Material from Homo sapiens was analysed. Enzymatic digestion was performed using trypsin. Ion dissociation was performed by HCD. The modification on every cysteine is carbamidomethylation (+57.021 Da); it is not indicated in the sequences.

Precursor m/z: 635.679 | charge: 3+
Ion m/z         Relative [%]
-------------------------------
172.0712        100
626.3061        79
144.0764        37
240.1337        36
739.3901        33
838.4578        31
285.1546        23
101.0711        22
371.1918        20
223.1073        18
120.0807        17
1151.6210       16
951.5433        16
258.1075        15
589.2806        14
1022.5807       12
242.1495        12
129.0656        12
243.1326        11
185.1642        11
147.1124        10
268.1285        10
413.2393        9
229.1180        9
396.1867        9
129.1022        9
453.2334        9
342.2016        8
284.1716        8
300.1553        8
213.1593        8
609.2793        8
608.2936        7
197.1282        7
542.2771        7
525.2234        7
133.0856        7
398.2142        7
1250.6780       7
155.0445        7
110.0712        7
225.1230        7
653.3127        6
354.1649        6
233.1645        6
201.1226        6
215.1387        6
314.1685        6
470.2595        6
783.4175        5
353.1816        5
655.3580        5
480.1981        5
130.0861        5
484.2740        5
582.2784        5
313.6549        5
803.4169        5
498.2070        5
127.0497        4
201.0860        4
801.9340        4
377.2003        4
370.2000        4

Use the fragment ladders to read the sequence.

In neutral form, the 3+ precursor at m/z 635.679 has a mass of 1904.015 Da.

Take water plus a proton (19.018) as the start and read the y series from the C-terminus:
y1 147.1124: +128.0946 = K
y2 284.1716: +137.0592 = H
y3 398.2142: +114.0426 = N
y5 626.3061: +228.0919 = a gap that may be D + L/I, or E + V, or M + P, or N + N (this step gives no order)
y6 739.3901: +113.0840 = L/I
y7 838.4578: +99.0677 = V
y8 951.5433: +113.0855 = L/I
y9 1022.5807: +71.0374 = A
y10 1151.6210: +129.0403 = E
y11 1250.6780: +99.0570 = V
The gap from the last y ion to the whole peptide (MH+) is 654.34, which corresponds to a stretch that the mass alone does not identify

b series (read from the N-terminus; start 1.007, a proton):
b ion 172.0712: +171.0639 = a gap that may be G + N (this step gives no order)
b ion 285.1546: +113.0834 = L/I

Joining the ladders at b 285.1546 and y 1250.6780: 370.20 = a stretch that the mass alone does not identify

These steps get as far as <gap 171.0639>L<gap 370.20>VEALVL<gap 228.0919>NHK, leaving the gaps open. L is written for L/I.

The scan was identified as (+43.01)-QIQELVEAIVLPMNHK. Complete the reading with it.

(+43.01)-Q accounts for the 171.0639 gap (calc. 171.064).
QEL accounts for the 370.20 gap (calc. 370.185).
PM accounts for the 228.0919 gap (calc. 228.093).
Its calculated mass is 1904.019 Da, and the precursor gives 1904.015.

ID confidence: very strong
Annotation:
imm. Q: 101.07
imm. H: 110.07
y1-H2O: 129.10
y1-NH3: 130.09
a1: 144.08
y1: 147.11
b1: 172.07
LV-CO internal: 185.16
EA internal: 201.09
VE-CO internal: 201.12
LV internal: 213.16
EL-CO internal: 215.14
EL-H2O internal: 225.12
VE internal: 229.12
IQ internal: 242.15
EL internal: 243.13
QE internal: 258.11
b2-NH3: 268.13
y2: 284.17
b2: 285.15
VEA internal: 300.16
y5^2: 313.65
EAI internal: 314.17
ELV internal: 342.20
IQE-H2O internal: 353.18
y6^2: 370.20
IQE internal: 371.19
b3-NH3: 396.19
y3: 398.21
LVEA internal: 413.24
QELV internal: 470.26
PMNH internal: 480.20
IQEL internal: 484.27
b4-NH3: 525.22
y5-NH3: 609.28
y5: 626.31
y6: 739.39
y14-H2O^2: 801.93
y7: 838.46
y8: 951.54
y9: 1022.58
y10: 1151.62
y11: 1250.68